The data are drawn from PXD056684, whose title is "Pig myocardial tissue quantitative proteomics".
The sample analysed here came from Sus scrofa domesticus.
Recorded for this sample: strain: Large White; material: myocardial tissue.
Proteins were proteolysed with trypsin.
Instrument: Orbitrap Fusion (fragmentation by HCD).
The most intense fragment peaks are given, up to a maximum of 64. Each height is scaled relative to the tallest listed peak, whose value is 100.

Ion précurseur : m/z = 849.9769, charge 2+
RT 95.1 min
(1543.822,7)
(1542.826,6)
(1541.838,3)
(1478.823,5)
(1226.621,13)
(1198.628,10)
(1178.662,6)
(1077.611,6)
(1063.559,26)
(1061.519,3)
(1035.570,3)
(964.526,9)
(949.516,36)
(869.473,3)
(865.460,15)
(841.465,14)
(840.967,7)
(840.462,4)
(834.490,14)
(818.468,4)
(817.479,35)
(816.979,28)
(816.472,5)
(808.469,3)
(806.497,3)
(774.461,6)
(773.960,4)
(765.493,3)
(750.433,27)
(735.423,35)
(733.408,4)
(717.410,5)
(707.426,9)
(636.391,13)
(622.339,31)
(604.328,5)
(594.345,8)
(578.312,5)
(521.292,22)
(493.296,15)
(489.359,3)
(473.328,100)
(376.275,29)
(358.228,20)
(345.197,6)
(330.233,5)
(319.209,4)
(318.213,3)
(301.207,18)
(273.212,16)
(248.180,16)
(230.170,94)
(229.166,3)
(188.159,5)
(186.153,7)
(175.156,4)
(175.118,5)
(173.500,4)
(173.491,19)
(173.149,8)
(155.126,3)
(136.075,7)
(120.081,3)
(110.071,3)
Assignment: [+229.1629]-AGYTLVDNYPK[+229.1629] (very high, 99%)
Modified residues: a TMT 6/10/11-plex tag on the N-terminus and a TMT 6/10/11-plex tag on K11 | Molecular formula: C73[13C]8H125N15[15N]2O22 | Theoretical neutral mass: 1697.9394 Da | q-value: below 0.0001 | Residues whose order the peaks leave open: none
Peak labels:
(1543.822,7) [unassigned]
(1542.826,6) [unassigned]
(1541.838,3) [unassigned]
(1478.823,5) [unassigned]
(1226.621,13) [b9]
(1198.628,10) [a9]
(1178.662,6) [y8]
(1077.611,6) [y7]
(1063.559,26) [b8]
(1061.519,3) [unassigned]
(1035.570,3) [a8]
(964.526,9) [y6]
(949.516,36) [b7]
(869.473,3) [unassigned]
(865.460,15) [y5]
(841.465,14) [parent-NH3(2+)]
(840.967,7) [parent-H2O(2+)]
(840.462,4) [unassigned]
(834.490,14) [b6]
(818.468,4) [unassigned]
(817.479,35) [unassigned]
(816.979,28) [unassigned]
(816.472,5) [unassigned]
(808.469,3) [unassigned]
(806.497,3) [a6]
(774.461,6) [unassigned]
(773.960,4) [unassigned]
(765.493,3) [unassigned]
(750.433,27) [y4]
(735.423,35) [b5]
(733.408,4) [y4-NH3]
(717.410,5) [b5-H2O]
(707.426,9) [a5]
(636.391,13) [y3]
(622.339,31) [b4]
(604.328,5) [b4-H2O]
(594.345,8) [a4]
(578.312,5) [unassigned]
(521.292,22) [b3]
(493.296,15) [a3]
(489.359,3) [unassigned]
(473.328,100) [y2]
(376.275,29) [y1]
(358.228,20) [b2]
(345.197,6) [unassigned]
(330.233,5) [a2]
(319.209,4) [unassigned]
(318.213,3) [unassigned]
(301.207,18) [b1]
(273.212,16) [a1]
(248.180,16) [unassigned]
(230.170,94) [intact tag]
(229.166,3) [unassigned]
(188.159,5) [unassigned]
(186.153,7) [unassigned]
(175.156,4) [unassigned]
(175.118,5) [unassigned]
(173.500,4) [unassigned]
(173.491,19) [unassigned]
(173.149,8) [unassigned]
(155.126,3) [unassigned]
(136.075,7) [Imm-Y]
(120.081,3) [unassigned]
(110.071,3) [unassigned]